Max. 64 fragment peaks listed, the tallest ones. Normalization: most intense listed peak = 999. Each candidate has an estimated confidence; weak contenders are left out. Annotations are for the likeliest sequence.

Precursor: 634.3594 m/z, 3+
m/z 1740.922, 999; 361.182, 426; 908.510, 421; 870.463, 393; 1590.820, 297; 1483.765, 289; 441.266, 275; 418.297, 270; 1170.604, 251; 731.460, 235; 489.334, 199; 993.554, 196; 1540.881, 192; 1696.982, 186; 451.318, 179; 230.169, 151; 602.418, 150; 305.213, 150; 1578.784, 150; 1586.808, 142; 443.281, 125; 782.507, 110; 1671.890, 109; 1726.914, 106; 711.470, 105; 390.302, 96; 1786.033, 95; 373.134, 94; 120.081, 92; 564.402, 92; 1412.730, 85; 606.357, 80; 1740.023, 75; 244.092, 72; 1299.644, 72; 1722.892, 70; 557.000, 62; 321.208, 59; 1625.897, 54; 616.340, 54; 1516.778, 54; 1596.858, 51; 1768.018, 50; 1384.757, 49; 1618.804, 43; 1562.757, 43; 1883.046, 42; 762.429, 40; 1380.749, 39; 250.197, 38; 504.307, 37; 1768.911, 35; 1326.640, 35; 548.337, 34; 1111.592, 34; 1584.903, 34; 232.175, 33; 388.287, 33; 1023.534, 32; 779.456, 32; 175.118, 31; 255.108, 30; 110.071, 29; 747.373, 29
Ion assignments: y3 +RAD = 361.182, y5 +K[TMTpro]D = 908.510, y6 +D = 1023.534, y7 +F = 1170.604, y8 +E = 1299.644, y9 +L = 1412.730, y10 +A = 1483.765, b1 +[TMTpro]-I = 418.297, b2 +A = 489.334, b3 +L = 602.418, b4 +E = 731.460, b6 +FD = 993.554, b8 +K[TMTpro]D = 1540.881, b9 +R = 1696.982, b10 +A = 1768.018, b8-NH3^2 = 762.429, a1 = 390.302, a10 = 1740.023, internal DK[TMTpro] = 548.337, Imm-F = 120.081, intact tag = 305.213
Peptide: [TMTpro]-IALEFDK[TMTpro]DRAD
Estimated probability: 99%
Competing matches: none close
PTMs: a TMTpro tag on the N-terminus and a TMTpro tag on K7
Monoisotopic mass: 1900.0551 Da
Intensity explained: 43%
Backbone bonds with an ion: 9 of 10
Species: Mus musculus
Residues whose order the peaks leave open: K7-D8

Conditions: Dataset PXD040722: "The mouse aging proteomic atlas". Organism of origin: Mus musculus. Sample details: strain: C57BL/6J; genotype: wild type; mixed in run: ages 6, 15, 24 and 30 months. Proteins were proteolysed with trypsin. Recorded on Orbitrap Fusion Lumos.